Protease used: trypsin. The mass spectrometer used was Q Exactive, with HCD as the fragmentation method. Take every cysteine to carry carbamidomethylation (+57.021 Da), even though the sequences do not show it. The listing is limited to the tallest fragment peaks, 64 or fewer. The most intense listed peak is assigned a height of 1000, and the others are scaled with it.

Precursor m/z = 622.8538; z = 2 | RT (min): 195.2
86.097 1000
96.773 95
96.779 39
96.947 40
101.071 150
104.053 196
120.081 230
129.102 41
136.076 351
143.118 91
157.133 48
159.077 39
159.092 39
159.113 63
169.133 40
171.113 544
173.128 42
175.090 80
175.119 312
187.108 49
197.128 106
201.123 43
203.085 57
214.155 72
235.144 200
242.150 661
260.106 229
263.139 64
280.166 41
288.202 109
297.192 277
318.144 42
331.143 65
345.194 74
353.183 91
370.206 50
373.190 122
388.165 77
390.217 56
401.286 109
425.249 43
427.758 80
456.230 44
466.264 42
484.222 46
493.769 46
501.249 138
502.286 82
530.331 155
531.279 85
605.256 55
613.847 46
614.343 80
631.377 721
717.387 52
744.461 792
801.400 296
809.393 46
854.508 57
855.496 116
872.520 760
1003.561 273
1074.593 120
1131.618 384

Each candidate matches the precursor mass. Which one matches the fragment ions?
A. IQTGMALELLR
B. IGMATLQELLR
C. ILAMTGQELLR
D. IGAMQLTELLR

Answer: D
Matches among the b and y ions: 8 for A, 9 for B, 5 for C and 15 for D.

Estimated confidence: confident
Fragment annotation: 175.119: y1 +R; 288.202: y2 +L; 401.286: y3 +L; 530.331: y4 +E; 631.377: y5 +T; 744.461: y6 +L; 872.520: y7 +Q; 1003.561: y8 +M; 502.286: y8^2; 1074.593: y9 +A; 1131.618: y10 +G; 171.113: b2 +IG; 242.150: b3 +A; 373.190: b4 +M; 501.249: b5 +Q; 854.508: y7-H2O; 855.496: y7-NH3; 427.758: y7-H2O^2; 493.769: y8-NH3^2; 484.222: b5-NH3; 143.118: a2; 214.155: a3; 345.194: a4; 613.847: precursor-H2O^2; 175.090: int(AM-CO); 203.085: int(AM); 260.106: int(MQ); 331.143: int(AMQ); 388.165: int(GAMQ); 86.097: imm L/I; 101.071: imm Q; 104.053: imm M